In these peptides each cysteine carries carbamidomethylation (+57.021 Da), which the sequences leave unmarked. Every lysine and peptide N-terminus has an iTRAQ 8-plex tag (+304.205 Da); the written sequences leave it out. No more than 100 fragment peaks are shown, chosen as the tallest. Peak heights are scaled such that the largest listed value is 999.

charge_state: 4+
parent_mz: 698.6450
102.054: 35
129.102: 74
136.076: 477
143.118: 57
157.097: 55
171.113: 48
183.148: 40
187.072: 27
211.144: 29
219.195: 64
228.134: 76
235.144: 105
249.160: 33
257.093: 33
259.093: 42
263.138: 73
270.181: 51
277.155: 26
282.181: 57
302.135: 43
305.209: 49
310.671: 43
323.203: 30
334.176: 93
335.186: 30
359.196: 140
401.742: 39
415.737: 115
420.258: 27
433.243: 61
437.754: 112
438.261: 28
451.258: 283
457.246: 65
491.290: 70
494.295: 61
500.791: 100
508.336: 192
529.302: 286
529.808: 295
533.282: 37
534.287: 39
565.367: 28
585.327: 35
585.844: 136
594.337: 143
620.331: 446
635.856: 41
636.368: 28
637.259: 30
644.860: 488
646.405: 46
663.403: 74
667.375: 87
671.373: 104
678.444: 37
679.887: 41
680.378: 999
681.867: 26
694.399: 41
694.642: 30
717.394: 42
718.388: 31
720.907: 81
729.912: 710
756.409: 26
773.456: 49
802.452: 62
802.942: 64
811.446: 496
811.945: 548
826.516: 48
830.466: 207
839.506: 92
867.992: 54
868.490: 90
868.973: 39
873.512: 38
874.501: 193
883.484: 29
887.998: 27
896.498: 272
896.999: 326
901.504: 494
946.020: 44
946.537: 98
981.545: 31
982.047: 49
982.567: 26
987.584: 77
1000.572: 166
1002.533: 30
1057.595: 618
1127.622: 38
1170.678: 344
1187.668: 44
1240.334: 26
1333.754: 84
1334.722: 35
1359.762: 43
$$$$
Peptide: WEPLAVGLYVATEALTQHGK (confidence 99%)
Precursor error: -0.7 ppm
Share of listed intensity explained: 79%
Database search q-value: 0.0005
Protein: Uncharacterized protein (PHATRDRAFT_50441, B7GE47)
Protein positions: 56-75
Species: Phaeodactylum tricornutum
Measured neutral mass: 2790.551 Da
Explained peaks: 102.054 (imm. E), 129.102 (int. VG-CO), 136.076 (imm. Y), 143.118 (int. AV-CO), 157.097 (int. VG), 171.113 (int. AV), 183.148 (int. PL-CO), 211.144 (int. PL), 228.134 (int. AVG), 235.144 (int. YV-CO), 249.160 (int. LY-CO), 263.138 (int. YV), 270.181 (int. VGL), 277.155 (int. LY), 282.181 (int. PLA), 302.135 (int. ATE), 305.209 (whole tag), 323.203 (y3²⁺), 334.176 (int. GLY), 433.243 (int. VGLY), 437.754 (y5²⁺), 491.290 (b1), 494.295 (y6²⁺), 508.336 (y2), 529.808 (y7²⁺), 585.327 (y8-H2O²⁺), 594.337 (y8²⁺), 620.331 (b2), 635.856 (y9-H2O²⁺), 644.860 (y9²⁺), 671.373 (y10-H2O²⁺), 680.378 (y10²⁺), 717.394 (b3), 720.907 (y11-H2O²⁺), 729.912 (y11²⁺), 773.456 (y4), 802.942 (y12-NH3²⁺), 811.446 (y12²⁺), 811.945 (y12²⁺ iso1), 830.466 (b4), 867.992 (y13²⁺), 868.490 (y13²⁺ iso1), 873.512 (a5), 874.501 (y5), 883.484 (b5-H2O), 896.498 (y14²⁺), 896.999 (y14²⁺ iso1), 901.504 (b5), 946.020 (y15²⁺), 981.545 (y16²⁺), 982.047 (y16²⁺ iso1), 982.567 (b6-H2O), 987.584 (y6), 1000.572 (b6), 1057.595 (b7), 1170.678 (b8), 1187.668 (y8), 1333.754 (b9), 1359.762 (y10)

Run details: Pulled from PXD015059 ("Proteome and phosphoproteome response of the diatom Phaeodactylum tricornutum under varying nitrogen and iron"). Sample organism: Phaeodactylum tricornutum. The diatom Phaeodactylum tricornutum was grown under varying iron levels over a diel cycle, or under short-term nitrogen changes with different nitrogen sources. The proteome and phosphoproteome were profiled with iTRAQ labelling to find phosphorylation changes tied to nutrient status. Experimental condition: material: cells. For digestion, trypsin was used. Which instrument? LTQ Orbitrap Velos.